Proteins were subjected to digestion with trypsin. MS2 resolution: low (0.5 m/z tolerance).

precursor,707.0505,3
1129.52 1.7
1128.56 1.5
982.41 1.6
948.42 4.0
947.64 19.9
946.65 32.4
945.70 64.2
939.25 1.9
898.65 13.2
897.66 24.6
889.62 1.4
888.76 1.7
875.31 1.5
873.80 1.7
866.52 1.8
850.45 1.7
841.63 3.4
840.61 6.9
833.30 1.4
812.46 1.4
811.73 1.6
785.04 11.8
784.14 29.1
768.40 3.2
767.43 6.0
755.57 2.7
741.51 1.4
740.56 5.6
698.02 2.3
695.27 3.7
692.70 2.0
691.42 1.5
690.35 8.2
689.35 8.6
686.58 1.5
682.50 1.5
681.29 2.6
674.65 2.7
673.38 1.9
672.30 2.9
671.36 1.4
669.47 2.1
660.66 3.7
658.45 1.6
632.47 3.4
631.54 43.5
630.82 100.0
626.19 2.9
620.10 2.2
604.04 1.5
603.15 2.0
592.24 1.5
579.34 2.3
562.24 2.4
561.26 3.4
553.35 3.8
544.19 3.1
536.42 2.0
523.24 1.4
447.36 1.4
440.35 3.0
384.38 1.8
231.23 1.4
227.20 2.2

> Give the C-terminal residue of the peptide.
Residue: lysine (K).

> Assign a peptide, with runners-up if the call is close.
ILVNLSC[+57.0215]NPELVPHMLAAK
Reliability: 99%
Other possibilities: none

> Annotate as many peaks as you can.
b2 at 227.20, b4 at 440.35, b5 at 553.35, y17+++ at 631.54, y12++ at 660.66, y18+++ at 669.47, y13++ at 740.56, y7 at 767.43, y7 isotope at 768.40, y14++ at 784.14, y15++ at 840.61, y16++ at 897.66

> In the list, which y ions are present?
y7, y12, y13, y14, y15, y16, y17 and y18.

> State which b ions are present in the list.
b2, b4 and b5.

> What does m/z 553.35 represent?
The ion observed at m/z 553.35 is b5. It represents the first 5 residues (ILVNL), charge 1+.